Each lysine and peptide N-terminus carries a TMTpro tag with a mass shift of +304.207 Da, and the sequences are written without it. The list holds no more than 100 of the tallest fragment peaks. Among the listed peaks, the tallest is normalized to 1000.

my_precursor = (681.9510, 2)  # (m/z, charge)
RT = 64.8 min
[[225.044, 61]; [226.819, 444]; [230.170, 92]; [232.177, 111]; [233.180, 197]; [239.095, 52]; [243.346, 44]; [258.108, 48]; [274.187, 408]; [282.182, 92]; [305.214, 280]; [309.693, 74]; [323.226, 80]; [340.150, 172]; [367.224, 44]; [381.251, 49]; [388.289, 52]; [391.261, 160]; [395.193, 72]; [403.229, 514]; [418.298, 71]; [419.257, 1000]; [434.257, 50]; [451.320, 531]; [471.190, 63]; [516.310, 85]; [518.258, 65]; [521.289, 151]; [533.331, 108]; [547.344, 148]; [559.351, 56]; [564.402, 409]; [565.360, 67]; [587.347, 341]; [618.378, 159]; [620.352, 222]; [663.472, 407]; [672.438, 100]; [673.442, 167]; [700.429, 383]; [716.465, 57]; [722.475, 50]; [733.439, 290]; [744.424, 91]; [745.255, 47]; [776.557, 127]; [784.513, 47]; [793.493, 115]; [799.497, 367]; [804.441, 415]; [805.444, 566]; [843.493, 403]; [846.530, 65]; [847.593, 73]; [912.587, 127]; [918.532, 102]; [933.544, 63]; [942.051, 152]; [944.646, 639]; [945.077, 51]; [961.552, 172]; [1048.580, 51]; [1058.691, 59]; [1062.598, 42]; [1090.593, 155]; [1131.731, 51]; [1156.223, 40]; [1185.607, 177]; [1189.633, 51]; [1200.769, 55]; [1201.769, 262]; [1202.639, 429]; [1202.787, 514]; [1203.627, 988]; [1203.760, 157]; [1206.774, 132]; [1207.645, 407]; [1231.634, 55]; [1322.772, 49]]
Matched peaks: 451.320 (y1 +K), 564.402 (y2 +L), 663.472 (y3 +V), 776.557 (y4 +I), 847.593 (y5 +A), 944.646 (y6 +P), 419.257 (b1 +N), 516.310 (b2 +P), 587.347 (b3 +A), 700.429 (b4 +I), 799.497 (b5 +V), 912.587 (b6 +L), 391.261 (a1), 559.351 (a3), 672.438 (a4), 673.442 (precursor-NH3++), 282.182 (internal PAI), 381.251 (internal PAIV), 305.214 (intact tag)
Best candidate: NPAIVLK
P(correct): 0.99
Could also be: nothing close
Elemental formula: C51[13C]14H113N11[15N]4O15
Calculated mass: 1361.8892 Da
Intensity explained: 35%
Cleavages seen: 6 of 6
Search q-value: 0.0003
Order taken from the database: none
Further peaks fit a co-eluting peptide: TDVLIDEVR [z=2] - 274.187 (y2), 403.229 (y3), 518.258 (y4), 521.289 (b2), 733.439 (b4), 744.424 (y6), 843.493 (y7), 846.530 (b5), 961.552 (b6), 1090.593 (b7)

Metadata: Cleaved with trypsin. Acquisition was done on Orbitrap Fusion Lumos.